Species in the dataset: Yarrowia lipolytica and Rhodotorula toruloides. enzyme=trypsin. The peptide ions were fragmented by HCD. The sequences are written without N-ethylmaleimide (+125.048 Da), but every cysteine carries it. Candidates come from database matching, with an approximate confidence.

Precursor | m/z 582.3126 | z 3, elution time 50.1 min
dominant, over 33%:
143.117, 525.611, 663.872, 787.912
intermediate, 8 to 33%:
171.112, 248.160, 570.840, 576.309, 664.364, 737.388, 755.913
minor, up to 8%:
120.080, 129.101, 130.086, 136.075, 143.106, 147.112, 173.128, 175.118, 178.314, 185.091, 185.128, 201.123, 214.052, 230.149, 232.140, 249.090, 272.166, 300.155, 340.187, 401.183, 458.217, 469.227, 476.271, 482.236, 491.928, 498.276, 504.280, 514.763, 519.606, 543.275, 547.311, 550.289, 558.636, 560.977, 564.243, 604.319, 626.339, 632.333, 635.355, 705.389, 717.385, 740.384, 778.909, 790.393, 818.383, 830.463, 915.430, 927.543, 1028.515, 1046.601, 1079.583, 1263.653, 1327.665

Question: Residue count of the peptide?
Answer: It contains 17 residues.

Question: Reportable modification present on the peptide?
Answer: Yes: oxidation on M4.

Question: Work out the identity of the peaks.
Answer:
147.112  y1
248.160  y2
476.271  y4
547.311  y5
927.543  y9
570.840  y11(2+)
635.355  y12(2+)
663.872  y13(2+)
737.388  y14(2+)
491.928  y14(3+)
787.912  y15(2+)
525.611  y15(3+)
558.636  y16(3+)
171.112  b2
818.383  b8
915.430  b9
458.217  b9(2+)
543.275  b11(2+)
129.101  y1-18
130.086  y1-17
230.149  y2-18
705.389  y14-64(2+)
755.913  y15-64(2+)
778.909  y15-18(2+)
401.183  b4-18
740.384  b15-18(2+)
143.117  a2
560.977  precursor-64(3+)
576.309  precursor-18(3+)
173.128  int VT-28
185.128  int AI
201.123  int VT
249.090  int TM[Oxidation]
300.155  int ALD

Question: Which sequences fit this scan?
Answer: {"AVTM[Oxidation]GEGRPVAIALDTK": "firm, 99%"}